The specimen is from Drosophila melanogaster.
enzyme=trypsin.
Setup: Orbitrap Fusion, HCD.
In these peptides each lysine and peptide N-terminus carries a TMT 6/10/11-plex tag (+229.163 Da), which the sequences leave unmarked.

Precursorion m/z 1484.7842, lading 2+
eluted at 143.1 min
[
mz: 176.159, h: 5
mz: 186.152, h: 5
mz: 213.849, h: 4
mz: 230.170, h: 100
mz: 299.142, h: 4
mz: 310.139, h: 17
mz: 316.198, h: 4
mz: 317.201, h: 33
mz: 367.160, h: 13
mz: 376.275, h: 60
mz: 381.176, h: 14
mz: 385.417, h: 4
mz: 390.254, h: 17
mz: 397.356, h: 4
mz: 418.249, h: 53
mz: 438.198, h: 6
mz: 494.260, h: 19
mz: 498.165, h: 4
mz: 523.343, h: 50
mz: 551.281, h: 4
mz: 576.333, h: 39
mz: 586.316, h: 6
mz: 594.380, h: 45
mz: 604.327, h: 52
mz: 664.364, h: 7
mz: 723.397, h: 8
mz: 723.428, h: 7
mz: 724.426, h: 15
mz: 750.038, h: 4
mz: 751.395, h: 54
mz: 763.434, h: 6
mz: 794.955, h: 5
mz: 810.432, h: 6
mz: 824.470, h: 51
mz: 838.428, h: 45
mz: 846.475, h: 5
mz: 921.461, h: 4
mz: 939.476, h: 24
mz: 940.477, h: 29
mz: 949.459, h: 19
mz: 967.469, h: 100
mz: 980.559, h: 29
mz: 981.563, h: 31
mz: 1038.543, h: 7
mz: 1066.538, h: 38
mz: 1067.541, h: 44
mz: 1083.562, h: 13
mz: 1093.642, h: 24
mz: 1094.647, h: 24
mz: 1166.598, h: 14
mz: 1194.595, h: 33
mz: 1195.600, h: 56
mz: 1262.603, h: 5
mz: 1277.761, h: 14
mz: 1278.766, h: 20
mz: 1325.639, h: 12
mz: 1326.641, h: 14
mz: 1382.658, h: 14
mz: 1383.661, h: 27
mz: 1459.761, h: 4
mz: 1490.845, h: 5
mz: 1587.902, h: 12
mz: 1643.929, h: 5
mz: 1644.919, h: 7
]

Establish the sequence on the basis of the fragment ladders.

The precursor ion at m/z 1484.7842 carries charge 2+, so its neutral mass is 2967.554 Da.

y ions, from the C-terminus, starting at water plus a proton (19.018):
y1 376.275: +357.257 = K(+229.16)
y2 523.343: +147.068 = F
y3 594.380: +71.037 = A
y4 723.428: +129.048 = E
y5 824.470: +101.042 = T
y? 980.559: +156.089 = a gap that fits R, or G + V (order open)
y? 1093.642: +113.083 = L/I
y? 1277.761: +184.119 = a gap that fits A + L/I (order open)
y? 1643.929: +366.168 = a gap (residues unknown)
The whole peptide (MH+) lies 1324.63 above the last y ion, matching a gap (residues unknown)

b series read N-terminus first; origin at a proton (1.007):
b1 317.201: +316.194 = S with the terminal +229.16
b2 418.249: +101.048 = T
b3 604.327: +186.078 = W
b4 751.395: +147.068 = F
b5 838.428: +87.033 = S
b6 967.469: +129.041 = E
b7 1066.538: +99.069 = V
b8 1194.595: +128.057 = Q
b9 1325.639: +131.044 = M
b10 1382.658: +57.019 = G

The complement of y 1277.761 lies 309.15 from b 1382.658: a gap (residues unknown)

The steps fix STWFSEVQMG(309.15 Da)(184.119 Da)L(156.089 Da)TEAFK, where a mass stands for residues that they leave open. Mass does not tell L from I, so L stands for either.

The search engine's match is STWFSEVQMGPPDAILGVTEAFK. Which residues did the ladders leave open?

Gap 309.15 -> PPD (309.132)
Gap 184.119 -> AI (184.121)
Gap 156.089 -> GV (156.090)
Total: 2967.546 Da calculated, 2967.554 Da from the precursor.

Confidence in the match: near certain
Matched peaks:
ion	m/z
tag ion	230.170
b(6)	967.469
y(1)	376.275
b(4)	751.395
b(2)	418.249
b(3)	604.327
y(5)	824.470
y(2)	523.343
y(3)	594.380
b(5)	838.428
b(7) 13C	1067.541
a(3)	576.333
b(7)	1066.538
b(1)	317.201
b(8)	1194.595
y(7) 13C	981.563
y(7)	980.559
a(6)	939.476
y(8) 13C	1094.647
y(8)	1093.642
y(10) 13C	1278.766
internal-PPDAI	494.260
b(6)-H2O	949.459
internal-PPD	310.139
a(2)	390.254
b(9) 13C	1326.641
y(10)	1277.761
b(10)	1382.658
internal-PPDA	381.176
a(8)	1166.598
internal-GPPD	367.160
b(9)	1325.639
a(4)	723.397
a(7)	1038.543
y(4)	723.428
y(14) 13C	1644.919
b(3)-H2O	586.316
a(5)	810.432
y(14)	1643.929